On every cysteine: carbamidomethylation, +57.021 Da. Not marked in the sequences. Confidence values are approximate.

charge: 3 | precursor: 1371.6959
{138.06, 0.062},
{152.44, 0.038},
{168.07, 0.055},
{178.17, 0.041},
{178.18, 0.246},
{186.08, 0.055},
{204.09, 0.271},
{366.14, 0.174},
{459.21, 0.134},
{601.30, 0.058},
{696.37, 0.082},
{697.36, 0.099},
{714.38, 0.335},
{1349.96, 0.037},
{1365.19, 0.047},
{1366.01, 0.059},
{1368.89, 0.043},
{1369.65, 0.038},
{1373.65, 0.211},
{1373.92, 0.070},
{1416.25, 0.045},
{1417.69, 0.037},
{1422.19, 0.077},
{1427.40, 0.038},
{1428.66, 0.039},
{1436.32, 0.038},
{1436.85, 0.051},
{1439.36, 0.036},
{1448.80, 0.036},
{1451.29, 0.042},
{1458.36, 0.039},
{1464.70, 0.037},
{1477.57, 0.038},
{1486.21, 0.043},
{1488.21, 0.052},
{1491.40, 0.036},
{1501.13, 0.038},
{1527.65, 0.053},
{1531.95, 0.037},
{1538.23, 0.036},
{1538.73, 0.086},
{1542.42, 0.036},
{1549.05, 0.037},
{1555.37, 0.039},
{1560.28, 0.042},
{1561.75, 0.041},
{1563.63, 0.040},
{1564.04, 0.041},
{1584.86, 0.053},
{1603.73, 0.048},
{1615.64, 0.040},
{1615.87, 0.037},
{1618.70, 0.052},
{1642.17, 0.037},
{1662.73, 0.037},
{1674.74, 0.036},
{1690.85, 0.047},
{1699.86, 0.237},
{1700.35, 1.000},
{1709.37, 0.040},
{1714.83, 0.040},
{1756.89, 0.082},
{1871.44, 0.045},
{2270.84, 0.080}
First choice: NGSITQIPILTMPN[Deamidated]DDITHPIPDLTGYITEGQ[Deamidated]IYVDR [long shot]
Observed mass: 4112.066 Da
What each peak is: 601.30: b6; 696.37: b7-H2O; 697.36: b7-NH3; 714.38: b7; 1366.01: p-NH3 3+; 1488.21: y26 2+; 1538.73: y27 2+; 1700.35: y30 2+; 1756.89: y31 2+; 1871.44: y33 2+

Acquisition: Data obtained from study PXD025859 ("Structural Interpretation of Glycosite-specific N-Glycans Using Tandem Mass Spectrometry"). The study develops StrucGP, an algorithm for interpreting site-specific N-glycan structures on intact glycopeptides from tandem mass spectra. Intact glycopeptides from mouse brain, Drosophila cells and a mixture of four standard glycoproteins were analysed, using different combinations of desalting and enrichment columns and exoglycosidase digestions (sialidase, fucosidase, hexosaminidase, galactosidase) to validate the structure assignments. Sample conditions: organism: Mus musculus; material: brain; treatment: sialidase. Proteins were subjected to digestion with trypsin. The instrument in this experiment was Orbitrap Fusion Lumos; ions were fragmented by HCD.